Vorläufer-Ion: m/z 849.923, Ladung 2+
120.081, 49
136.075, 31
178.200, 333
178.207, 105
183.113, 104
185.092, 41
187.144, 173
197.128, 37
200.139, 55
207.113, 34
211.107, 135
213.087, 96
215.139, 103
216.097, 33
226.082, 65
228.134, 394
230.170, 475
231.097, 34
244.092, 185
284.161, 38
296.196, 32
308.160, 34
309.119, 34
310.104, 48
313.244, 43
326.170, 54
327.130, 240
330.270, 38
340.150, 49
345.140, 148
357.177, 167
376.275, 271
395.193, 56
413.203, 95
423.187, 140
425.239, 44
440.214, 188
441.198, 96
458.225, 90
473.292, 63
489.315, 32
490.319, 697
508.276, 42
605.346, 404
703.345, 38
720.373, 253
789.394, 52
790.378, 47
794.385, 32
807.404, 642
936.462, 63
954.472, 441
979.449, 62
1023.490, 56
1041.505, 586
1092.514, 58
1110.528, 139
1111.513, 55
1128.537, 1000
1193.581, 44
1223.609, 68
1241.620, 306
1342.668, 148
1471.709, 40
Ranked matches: {"LNETLSSFSDDNK(+229.16)": 0.99}
Elemental formula: C69[13C]4H116N17[15N]O28 | Matched intensity: 84% | Backbone bonds with an ion: 11 of 12 | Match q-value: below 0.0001 | Taxon: Mus musculus | Measured neutral mass: 1697.831 Da | Order taken from the database: L1-N2
What each peak is: 376.275 [y1 +K(+229.16)] | 490.319 [y2 +N] | 605.346 [y3 +D] | 720.373 [y4 +D] | 807.404 [y5 +S] | 954.472 [y6 +F] | 1041.505 [y7 +S] | 1128.537 [y8 +S] | 1241.620 [y9 +L] | 1342.668 [y10 +T] | 1471.709 [y11 +E] | 228.134 [b2 +LN] | 357.177 [b3 +E] | 458.225 [b4 +T] | 473.292 [y2-NH3] | 703.345 [y4-NH3] | 789.394 [y5-H2O] | 790.378 [y5-NH3] | 936.462 [y6-H2O] | 1023.490 [y7-H2O] | 1110.528 [y8-H2O] | 1111.513 [y8-NH3] | 1223.609 [y9-H2O] | 211.107 [b2-NH3] | 340.150 [b3-NH3] | 440.214 [b4-H2O] | 441.198 [b4-NH3] | 200.139 [a2] | 187.144 [internal-TL-CO] | 197.128 [internal-TL-H2O] | 213.087 [internal-ET-H2O] | 215.139 [internal-TL] | 216.097 [internal-NE-CO] | 226.082 [internal-NE-H2O] | 231.097 [internal-ET] | 244.092 [internal-NE] | 327.130 [internal-NET-H2O] | 345.140 [internal-NET] | 120.081 [imm. F] | 230.170 [cleaved tag]

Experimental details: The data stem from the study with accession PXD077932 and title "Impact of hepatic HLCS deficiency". The biological material was derived from Mus musculus. Sample details: run type: fraction series; material: liver; genotype: Hlcs floxed; time: 24 h fasted; tmt mix: eGFP-injected control and iCre-injected Hlcs liver knockout; fraction: 23. Digestion of the proteins employed trypsin. Spectra from Orbitrap Fusion Lumos, fragmentation method HCD.